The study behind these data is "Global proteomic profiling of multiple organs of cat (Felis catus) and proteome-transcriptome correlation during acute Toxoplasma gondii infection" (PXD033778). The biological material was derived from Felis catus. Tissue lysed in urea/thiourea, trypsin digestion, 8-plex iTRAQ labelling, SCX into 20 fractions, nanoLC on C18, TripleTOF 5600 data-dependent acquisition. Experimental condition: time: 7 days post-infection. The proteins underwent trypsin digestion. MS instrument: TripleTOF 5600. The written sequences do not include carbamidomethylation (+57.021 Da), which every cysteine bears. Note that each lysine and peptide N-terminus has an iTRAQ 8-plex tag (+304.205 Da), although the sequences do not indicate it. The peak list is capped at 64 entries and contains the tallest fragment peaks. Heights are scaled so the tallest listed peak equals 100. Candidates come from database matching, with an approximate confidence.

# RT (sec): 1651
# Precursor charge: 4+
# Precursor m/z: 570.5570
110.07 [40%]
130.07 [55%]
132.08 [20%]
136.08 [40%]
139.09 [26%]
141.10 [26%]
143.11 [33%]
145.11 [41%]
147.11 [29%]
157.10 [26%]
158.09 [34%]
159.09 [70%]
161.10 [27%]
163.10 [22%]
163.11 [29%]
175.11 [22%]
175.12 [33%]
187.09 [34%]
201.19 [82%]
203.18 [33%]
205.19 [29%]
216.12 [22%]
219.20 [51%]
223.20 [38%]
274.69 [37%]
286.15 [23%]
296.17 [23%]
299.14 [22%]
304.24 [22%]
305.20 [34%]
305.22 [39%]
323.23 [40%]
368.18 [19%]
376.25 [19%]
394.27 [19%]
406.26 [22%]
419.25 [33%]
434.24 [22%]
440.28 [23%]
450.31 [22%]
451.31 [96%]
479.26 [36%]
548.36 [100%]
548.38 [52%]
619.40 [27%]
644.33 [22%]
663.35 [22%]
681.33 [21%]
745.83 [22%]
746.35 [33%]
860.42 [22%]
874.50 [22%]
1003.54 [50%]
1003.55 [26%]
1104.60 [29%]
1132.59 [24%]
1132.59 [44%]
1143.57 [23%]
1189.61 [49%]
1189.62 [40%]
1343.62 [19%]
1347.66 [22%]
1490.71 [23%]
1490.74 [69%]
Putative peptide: RVGEQEEGWDAVAPK
Certainty: confident
Modified residues: only the fixed ones
Explained intensity: 21%
Cleavages seen: 9 of 14
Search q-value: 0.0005
Protein: EMG1 N1-specific pseudouridine methyltransferase (EMG1, A0ABI7YQK1)
Species: Felis catus
Precursor neutral mass: 2278.199 Da
Peak labels: 451.31 = y(1) | 159.09 = imm(W) | 548.38 = y(2) | 1189.61 = b(8) | 274.69 = y(2)++ | 619.40 = y(3) | 1003.55 = b(6) | 1132.59 = b(7) | 1490.71 = b(10) | 860.42 = y(13)++ | 874.50 = b(5)